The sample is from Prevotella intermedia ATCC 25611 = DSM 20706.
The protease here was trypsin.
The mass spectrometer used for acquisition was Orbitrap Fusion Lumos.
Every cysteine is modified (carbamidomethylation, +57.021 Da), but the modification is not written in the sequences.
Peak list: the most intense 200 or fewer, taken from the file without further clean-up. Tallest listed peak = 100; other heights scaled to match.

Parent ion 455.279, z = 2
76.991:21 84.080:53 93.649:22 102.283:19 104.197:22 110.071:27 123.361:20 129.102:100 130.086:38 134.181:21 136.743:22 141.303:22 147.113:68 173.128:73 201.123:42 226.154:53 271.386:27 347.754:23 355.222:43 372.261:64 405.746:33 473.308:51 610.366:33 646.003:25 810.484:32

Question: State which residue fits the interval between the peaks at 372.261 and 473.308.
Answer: They sit 101.047 apart, and that matches threonine (T) (residue mass 101.048).

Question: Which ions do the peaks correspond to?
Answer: y1 = 147.11 | y3 = 372.26 | y4 = 473.31 | y5 = 610.37 | y6++ = 355.22 | y7 = 810.48 | y7++ = 405.75 | b2 = 201.12 | y1-H2O = 129.10 | y1-NH3 = 130.09 | a2 = 173.13 | int. PK = 226.15 | K-NH3 immonium = 84.08 | H immonium = 110.07

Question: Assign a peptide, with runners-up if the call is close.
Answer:
1. VTVHTPKK - 99%

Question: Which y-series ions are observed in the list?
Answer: y1, y3, y4, y5, y6 and y7.

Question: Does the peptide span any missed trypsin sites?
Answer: No cut occurred after K7, so the count is 1.